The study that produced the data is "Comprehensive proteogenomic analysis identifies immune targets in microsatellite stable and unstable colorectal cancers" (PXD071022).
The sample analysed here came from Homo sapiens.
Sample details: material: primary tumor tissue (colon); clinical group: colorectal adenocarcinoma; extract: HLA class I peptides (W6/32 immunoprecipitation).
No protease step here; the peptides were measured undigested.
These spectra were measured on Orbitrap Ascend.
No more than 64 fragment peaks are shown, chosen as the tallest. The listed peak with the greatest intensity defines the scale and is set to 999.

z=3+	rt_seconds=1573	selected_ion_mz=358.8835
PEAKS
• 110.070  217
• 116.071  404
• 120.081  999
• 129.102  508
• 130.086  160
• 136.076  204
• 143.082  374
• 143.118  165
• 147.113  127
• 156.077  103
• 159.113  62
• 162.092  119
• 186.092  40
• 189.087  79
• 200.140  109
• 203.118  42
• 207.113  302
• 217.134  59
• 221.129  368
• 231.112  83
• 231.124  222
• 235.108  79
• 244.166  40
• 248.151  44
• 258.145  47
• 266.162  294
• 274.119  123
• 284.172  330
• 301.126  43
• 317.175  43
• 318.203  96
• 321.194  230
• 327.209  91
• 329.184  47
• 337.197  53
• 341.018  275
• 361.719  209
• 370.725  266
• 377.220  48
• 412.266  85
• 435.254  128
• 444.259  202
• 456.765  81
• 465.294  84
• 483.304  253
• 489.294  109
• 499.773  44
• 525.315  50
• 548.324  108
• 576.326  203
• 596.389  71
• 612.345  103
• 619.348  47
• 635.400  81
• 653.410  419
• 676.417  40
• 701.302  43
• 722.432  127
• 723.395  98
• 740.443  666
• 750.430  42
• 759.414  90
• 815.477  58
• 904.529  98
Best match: AVLDKAMKAK
Confidence in the match: 0.90
Alternative assignments: -
Modified residues: none
Chemical formula: C47H87N13O13S
Monoisotopic mass: 1073.6267 Da
Error: +1.8 ppm
Share of listed intensity explained: 15%
Bonds covered: 4 of 9
Taxon: Homo sapiens
Precursor neutral mass: 1073.629 Da
Annotated peaks:
| m/z | ion |
|---|---|
| 129.102 | y1-18 |
| 130.086 | y1-17 |
| 143.118 | a2 |
| 147.113 | y1 |
| 200.140 | y2-18 |
| 444.259 | y8-17^2 |
| 548.324 | y5 |
| 676.417 | y6 |
| 904.529 | y8 |
Likely interfering peptide: STFSGLAKHK [z=3] - b2 189.087, y2 284.172, y3 412.266, y4 483.304, y5 596.389, y6 653.410, y7 740.443